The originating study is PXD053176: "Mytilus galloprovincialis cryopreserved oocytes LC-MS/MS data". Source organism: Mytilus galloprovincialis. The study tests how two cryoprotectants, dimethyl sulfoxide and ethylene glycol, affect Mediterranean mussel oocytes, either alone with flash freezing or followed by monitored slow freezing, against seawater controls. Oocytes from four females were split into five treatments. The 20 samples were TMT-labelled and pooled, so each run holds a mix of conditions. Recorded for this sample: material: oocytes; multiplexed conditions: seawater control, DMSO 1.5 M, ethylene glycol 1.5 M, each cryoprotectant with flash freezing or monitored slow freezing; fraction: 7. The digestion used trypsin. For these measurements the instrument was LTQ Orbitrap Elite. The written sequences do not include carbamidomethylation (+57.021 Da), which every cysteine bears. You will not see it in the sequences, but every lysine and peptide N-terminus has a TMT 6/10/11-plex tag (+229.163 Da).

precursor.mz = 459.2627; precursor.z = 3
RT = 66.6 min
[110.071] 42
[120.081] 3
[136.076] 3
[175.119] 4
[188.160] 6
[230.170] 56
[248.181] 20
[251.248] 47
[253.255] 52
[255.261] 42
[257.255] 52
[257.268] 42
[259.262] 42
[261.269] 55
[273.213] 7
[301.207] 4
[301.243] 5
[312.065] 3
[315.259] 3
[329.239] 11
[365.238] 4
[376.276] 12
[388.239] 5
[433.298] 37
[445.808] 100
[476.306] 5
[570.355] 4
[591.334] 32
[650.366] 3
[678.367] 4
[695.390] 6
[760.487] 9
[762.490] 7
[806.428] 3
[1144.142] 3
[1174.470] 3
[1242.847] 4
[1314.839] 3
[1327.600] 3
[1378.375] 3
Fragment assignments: 230.170 = whole tag, 110.071 = imm H, 433.298 = y(2)+, 591.334 = b(3)+, 376.276 = y(1)+, 329.239 = b(1)+, 301.243 = a(1)+, 476.306 = b(2)+, 570.355 = y(3)+, 678.367 = b(4)+, 806.428 = b(5)+, 120.081 = imm F
Possible peptides:
* VFDSQHGK (fairly confident, 90%)
Elemental formula: C56[13C]8H100N14[15N]2O17 | Share of listed intensity explained: 28% | Backbone bonds with an ion: 7 of 7 | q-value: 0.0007 | Neutral mass: 1374.766 Da | Order not shown by the fragments: none